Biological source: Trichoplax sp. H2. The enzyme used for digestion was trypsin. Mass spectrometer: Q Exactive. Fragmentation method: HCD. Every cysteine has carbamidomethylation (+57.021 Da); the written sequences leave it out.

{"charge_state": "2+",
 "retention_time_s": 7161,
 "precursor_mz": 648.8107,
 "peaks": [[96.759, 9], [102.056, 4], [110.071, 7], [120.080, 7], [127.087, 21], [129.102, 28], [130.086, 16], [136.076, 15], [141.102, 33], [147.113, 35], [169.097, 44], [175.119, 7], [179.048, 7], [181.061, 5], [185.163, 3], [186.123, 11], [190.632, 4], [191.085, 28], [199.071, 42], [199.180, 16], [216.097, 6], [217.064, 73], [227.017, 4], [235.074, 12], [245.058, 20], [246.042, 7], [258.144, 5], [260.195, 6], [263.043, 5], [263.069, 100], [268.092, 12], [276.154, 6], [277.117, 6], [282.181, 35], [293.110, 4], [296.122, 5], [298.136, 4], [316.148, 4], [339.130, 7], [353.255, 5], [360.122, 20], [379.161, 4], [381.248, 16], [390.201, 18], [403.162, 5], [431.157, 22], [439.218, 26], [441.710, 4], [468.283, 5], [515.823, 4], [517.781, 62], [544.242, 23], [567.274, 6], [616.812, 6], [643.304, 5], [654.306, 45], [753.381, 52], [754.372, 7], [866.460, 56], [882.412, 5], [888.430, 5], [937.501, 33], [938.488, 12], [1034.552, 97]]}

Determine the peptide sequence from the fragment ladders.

Precursor at m/z 648.8107 and 2+, hence neutral mass 1295.607 Da.

Reading from the C-terminal end, the y series starts at water plus a proton (19.018):
y1 147.113: +128.095 = K
y2 276.154: +129.041 = E
y3 439.218: +163.064 = Y
y4 567.274: +128.056 = Q
y5 654.306: +87.032 = S
y6 753.381: +99.075 = V
y7 866.460: +113.079 = L/I
y8 937.501: +71.041 = A
y9 1034.552: +97.051 = P
What is left from the last y ion to MH+: 262.06 = a gap consistent with D + M(+15.99), or M + M

b series read N-terminus first; origin at a proton (1.007):
b2 263.069: +262.062 = a gap consistent with D + M(+15.99), or M + M
b3 360.122: +97.053 = P
b4 431.157: +71.035 = A
b5 544.242: +113.085 = L/I
b6 643.304: +99.062 = V

Result: {262.062}PALVSQYEK, incomplete where a mass is shown. Leu and Ile weigh the same, so both are written L.

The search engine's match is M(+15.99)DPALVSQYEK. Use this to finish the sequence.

262.062: M(+15.99)D, 262.062 by calculation
The peptide's calculated mass is 1295.607 Da.

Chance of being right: 99%
Fragment assignments:
102.06: Imm-E
129.10: y1-H2O
130.09: y1-NH3
136.08: Imm-Y
141.10: int PA-CO
147.11: y1
169.10: int PA
199.07: b2-CH4SO
216.10: int SQ
235.07: a2
245.06: b2-H2O
258.14: y2-H2O
263.07: b2
276.15: y2
282.18: int PAL
293.11: int YE
296.12: b3-CH4SO
360.12: b3
379.16: int SQY
381.25: int PALV
403.16: a4
431.16: b4
439.22: y3
468.28: int PALVS
517.78: y9^2+
544.24: b5
567.27: y4
616.81: p-CH4SO^2+
643.30: b6
654.31: y5
753.38: y6
866.46: y7
937.50: y8
1034.55: y9